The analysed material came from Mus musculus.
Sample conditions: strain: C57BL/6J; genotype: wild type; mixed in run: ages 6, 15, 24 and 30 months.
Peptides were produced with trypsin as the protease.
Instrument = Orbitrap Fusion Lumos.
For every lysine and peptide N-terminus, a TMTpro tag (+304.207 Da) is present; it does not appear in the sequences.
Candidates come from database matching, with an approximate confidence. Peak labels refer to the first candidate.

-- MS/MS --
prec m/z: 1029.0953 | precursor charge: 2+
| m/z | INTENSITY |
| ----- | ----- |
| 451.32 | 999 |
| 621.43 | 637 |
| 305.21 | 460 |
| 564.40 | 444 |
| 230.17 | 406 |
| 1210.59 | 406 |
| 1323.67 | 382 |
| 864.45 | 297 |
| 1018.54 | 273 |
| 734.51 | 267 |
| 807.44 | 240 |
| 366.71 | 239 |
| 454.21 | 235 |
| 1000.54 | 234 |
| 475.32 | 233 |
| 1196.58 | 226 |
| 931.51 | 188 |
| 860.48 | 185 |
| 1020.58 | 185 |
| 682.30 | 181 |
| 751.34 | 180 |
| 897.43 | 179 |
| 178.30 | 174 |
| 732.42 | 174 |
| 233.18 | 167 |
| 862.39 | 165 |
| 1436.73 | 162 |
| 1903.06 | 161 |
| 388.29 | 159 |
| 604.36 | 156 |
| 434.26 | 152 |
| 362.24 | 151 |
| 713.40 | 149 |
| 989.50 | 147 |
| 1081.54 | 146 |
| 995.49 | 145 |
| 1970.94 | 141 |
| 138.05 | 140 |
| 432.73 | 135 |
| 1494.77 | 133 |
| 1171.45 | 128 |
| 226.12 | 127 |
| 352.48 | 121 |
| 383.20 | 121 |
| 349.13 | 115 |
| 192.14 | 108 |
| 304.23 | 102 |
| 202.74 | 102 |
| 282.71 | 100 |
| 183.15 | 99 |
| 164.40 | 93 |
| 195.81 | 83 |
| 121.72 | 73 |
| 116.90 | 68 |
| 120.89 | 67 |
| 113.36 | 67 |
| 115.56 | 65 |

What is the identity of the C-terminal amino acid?
Residue: lysine (K).

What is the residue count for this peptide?
Its length is 14 residues.

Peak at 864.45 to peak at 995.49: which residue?
For a gap of 131.04, the match is methionine (M), with residue mass 131.04.

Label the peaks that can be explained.
- 451.32: y1
- 564.40: y2
- 621.43: y3
- 734.51: y4
- 362.24: b1
- 475.32: b2
- 807.44: b5
- 864.45: b6
- 995.49: b7
- 1210.59: b9
- 1323.67: b10
- 1020.58: p-NH3²⁺
- 305.21: intact tag

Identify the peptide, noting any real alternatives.
GLMSNGMSQLIGIK
Confidence: 99%
Also possible: nothing close

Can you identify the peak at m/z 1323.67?
Identity of m/z 1323.67: b10 - the first 10 residues (GLMSNGMSQL), charge 1+.

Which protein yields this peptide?
Plakophilin-1 (Pkp1, P97350), residues 560 to 573.

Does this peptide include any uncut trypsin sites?
No.